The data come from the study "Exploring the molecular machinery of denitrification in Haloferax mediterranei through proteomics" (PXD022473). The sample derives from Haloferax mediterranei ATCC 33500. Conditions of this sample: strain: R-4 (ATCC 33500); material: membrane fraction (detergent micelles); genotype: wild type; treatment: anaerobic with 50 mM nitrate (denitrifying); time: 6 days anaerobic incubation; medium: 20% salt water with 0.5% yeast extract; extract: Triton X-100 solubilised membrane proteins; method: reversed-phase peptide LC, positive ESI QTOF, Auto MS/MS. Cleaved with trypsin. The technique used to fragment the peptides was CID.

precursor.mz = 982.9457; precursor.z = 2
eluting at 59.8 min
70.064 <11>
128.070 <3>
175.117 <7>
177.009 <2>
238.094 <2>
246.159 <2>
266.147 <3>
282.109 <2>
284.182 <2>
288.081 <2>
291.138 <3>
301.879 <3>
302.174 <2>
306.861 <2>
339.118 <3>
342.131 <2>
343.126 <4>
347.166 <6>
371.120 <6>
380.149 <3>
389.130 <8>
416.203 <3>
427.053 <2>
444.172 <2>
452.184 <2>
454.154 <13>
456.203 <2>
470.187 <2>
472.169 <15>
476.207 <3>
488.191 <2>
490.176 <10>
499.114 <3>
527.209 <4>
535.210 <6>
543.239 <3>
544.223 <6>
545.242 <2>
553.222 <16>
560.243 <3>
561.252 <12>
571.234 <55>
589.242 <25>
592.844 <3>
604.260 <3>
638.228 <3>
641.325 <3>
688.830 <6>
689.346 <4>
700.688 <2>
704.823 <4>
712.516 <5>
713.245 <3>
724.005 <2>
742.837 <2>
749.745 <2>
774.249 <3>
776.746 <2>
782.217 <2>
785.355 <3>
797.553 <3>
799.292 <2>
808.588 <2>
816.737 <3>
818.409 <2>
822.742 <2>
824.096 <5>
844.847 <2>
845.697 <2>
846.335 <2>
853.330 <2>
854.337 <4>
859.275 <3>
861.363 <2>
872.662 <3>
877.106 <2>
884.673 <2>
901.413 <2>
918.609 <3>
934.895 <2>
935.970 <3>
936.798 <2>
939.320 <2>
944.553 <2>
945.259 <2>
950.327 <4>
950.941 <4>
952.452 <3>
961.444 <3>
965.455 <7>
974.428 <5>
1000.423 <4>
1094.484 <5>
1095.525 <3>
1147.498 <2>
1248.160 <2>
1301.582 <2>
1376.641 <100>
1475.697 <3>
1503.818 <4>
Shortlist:
  N[+0.9840]GDTTVPNAEFTLQEGDR - 0.98
Mods: deamidation on N1; Chemical formula: C81H125N23O34; Calculated mass: 1963.8759 Da; Error: +0.5 ppm; Matched intensity: 56%; Species: Haloferax mediterranei
Fragment annotation:
70.064: P immonium
175.117: y1
288.081: b3
347.166: y3
371.120: b4-H2O
389.130: b4
472.169: b5-H2O
476.207: y4
490.176: b5
561.252: a6
571.234: b6-H2O
589.242: b6
604.260: y5
688.830: y12^2
818.409: y7
854.337: b9-NH3
965.455: y8
974.428: p-NH3^2
1000.423: b10
1147.498: b11
1376.641: y12
1475.697: y13